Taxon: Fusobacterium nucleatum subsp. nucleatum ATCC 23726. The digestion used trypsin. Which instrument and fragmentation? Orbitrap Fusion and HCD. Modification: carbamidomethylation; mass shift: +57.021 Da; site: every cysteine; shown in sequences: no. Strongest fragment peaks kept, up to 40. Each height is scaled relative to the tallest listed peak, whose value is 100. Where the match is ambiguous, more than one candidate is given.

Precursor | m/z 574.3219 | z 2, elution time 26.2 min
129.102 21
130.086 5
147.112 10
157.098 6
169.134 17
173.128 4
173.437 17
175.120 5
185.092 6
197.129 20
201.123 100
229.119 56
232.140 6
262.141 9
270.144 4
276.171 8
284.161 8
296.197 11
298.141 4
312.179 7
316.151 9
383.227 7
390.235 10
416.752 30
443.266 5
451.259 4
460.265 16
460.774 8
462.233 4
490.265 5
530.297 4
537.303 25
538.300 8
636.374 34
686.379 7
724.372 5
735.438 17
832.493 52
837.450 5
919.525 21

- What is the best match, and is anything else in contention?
  DLSPVVFKDK [99%]

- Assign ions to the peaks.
  y1 at 147.112 | y2 at 262.141 | y3 at 390.235 | y4 at 537.303 | y5 at 636.374 | y6 at 735.438 | y7 at 832.493 | y7²⁺ at 416.752 | y8 at 919.525 | y8²⁺ at 460.265 | b2 at 229.119 | b3 at 316.151 | y1-H2O at 129.102 | y1-NH3 at 130.086 | y8-H2O²⁺ at 451.259 | b3-H2O at 298.141 | a2 at 201.123 | internal-SP-CO at 157.098 | internal-PV-CO at 169.134 | internal-SP at 185.092 | internal-PV at 197.129 | internal-FK at 276.171 | internal-SPV at 284.161 | internal-PVV at 296.197 | internal-SPVV at 383.227 | internal-PVVF at 443.266 | internal-VFKD at 490.265

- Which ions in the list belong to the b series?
  b2 and b3.

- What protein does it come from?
  Phosphoribosylformylglycinamidine cyclo-ligase (purM, D5RA28), residues 260 to 269.

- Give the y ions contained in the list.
  y1, y2, y3, y4, y5, y6, y7 and y8.